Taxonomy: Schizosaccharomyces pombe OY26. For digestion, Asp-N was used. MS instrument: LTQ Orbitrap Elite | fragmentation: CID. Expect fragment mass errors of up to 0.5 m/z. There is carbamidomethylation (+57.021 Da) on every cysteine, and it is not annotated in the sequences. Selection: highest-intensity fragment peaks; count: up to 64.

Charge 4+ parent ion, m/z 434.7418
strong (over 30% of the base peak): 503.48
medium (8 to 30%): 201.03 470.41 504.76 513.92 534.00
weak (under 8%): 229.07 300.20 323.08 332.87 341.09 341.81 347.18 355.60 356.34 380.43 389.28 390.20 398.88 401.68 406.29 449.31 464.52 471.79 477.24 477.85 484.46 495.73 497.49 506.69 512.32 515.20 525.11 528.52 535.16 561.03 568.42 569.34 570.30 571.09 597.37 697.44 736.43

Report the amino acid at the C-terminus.
That is arginine (R).

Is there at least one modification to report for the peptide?
No, none.

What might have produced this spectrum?
DLVRIIETDHVQAAR
Match probability: 99%

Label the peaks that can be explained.
449.31 y8++ | 513.92 y9++ | 470.41 y12+++ | 503.48 y13+++ | 229.07 b2 | 597.37 b5 | 504.76 y9-H2O++ | 201.03 a2 | 569.34 a5

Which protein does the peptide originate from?
Aspartokinase (hom3, O60163), residues 83 to 97.

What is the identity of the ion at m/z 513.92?
Assignment for m/z 513.92: y9++, i.e. the last 9 residues (ETDHVQAAR), charge 2+.